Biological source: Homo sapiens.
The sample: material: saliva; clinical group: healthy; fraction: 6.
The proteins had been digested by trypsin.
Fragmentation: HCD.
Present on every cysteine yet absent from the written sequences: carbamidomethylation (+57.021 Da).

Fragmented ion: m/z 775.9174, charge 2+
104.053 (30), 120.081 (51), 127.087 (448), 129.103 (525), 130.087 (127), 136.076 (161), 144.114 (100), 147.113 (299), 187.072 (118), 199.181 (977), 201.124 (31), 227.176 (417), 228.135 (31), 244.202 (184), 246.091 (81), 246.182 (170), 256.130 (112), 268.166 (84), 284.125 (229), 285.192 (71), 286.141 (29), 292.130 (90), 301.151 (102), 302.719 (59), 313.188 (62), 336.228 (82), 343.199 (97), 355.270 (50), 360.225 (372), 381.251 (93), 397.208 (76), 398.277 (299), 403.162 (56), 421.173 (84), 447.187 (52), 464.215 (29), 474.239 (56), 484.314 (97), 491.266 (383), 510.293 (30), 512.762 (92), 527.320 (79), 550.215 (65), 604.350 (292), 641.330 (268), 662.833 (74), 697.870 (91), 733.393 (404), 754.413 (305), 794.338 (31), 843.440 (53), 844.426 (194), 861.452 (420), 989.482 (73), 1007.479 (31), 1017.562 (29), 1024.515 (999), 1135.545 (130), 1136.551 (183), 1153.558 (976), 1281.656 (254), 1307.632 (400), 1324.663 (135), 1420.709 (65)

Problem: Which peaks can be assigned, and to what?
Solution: [(147.11, "y1"), (246.18, "y2"), (360.23, "y3"), (491.27, "y4"), (604.35, "y5"), (733.39, "y6"), (861.45, "y7"), (1024.52, "y8"), (512.76, "y8++"), (1153.56, "y9"), (1281.66, "y10"), (641.33, "y10++"), (697.87, "y11++"), (398.28, "b3"), (527.32, "b4"), (130.09, "y1-NH3"), (343.20, "y3-NH3"), (843.44, "y7-H2O"), (844.43, "y7-NH3"), (1007.48, "y8-NH3"), (1135.55, "y9-H2O"), (381.25, "b3-NH3"), (510.29, "b4-NH3"), (129.10, "a1"), (246.09, "int MN"), (292.13, "int YQ"), (403.16, "int EYQ-H2O"), (421.17, "int EYQ"), (550.22, "int EYQE"), (104.05, "immonium M"), (136.08, "immonium Y"), (1136.55, "y9-H2O isotope")]

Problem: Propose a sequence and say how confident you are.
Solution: [+43.0058]-LLKEYQELMNVK [0.85] or LLK[+43.0058]EYQELMNVK [0.10]

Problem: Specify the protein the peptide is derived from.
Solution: Keratin, type II cytoskeletal 6A (KRT6A, P02538), residues 444 to 455 (not unique: other genes encoding it, 2).

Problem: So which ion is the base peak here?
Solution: The peak at m/z 1024.515 comes from y8, that is, the last 8 residues (YQELMNVK), charge 1+.